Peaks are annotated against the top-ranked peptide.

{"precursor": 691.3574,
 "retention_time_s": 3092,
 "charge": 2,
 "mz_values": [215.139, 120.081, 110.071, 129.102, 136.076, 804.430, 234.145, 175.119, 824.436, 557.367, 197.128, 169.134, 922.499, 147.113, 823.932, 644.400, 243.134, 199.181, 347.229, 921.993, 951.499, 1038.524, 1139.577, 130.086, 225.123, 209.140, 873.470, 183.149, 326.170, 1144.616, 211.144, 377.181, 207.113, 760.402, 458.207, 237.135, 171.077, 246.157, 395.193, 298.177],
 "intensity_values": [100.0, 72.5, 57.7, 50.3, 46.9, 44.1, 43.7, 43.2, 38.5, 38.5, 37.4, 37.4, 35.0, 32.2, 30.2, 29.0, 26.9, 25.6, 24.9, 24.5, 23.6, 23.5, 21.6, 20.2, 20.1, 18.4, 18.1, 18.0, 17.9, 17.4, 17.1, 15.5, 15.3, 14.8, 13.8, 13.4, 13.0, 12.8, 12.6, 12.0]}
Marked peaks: 120.081 [F immonium], 129.102 [y(1)-18], 130.086 [y(1)-17], 147.113 [y(1)], 183.149 [int. PI-28], 211.144 [int. PI], 215.139 [a(2)], 225.123 [b(2)-18], 234.145 [y(2)], 243.134 [b(2)], 298.177 [int. SPI], 326.170 [b(3)-18], 347.229 [y(3)], 458.207 [int. C(cam)SPI], 557.367 [y(5)], 644.400 [y(6)], 804.430 [y(7)], 951.499 [y(8)], 1038.524 [y(9)], 1139.577 [y(10)]
Matches:
- ELTSFC(cam)SPIISK (very strong, 99%)
Molecular formula: C61H100N14O20S
Theoretical neutral mass: 1380.6959 Da
Intensity explained: 55%
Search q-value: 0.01
Organism: Oryctolagus cuniculus
Neutral mass: 1380.700 Da
Order not fixed by the main ion series: E1-L2, P8-I9

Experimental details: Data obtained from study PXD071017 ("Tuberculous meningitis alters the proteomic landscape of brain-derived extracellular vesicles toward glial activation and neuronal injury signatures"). Source species: Oryctolagus cuniculus. Sample details: material: brain-derived extracellular vesicles. The proteins underwent trypsin digestion. Data were collected on Orbitrap Exploris 240.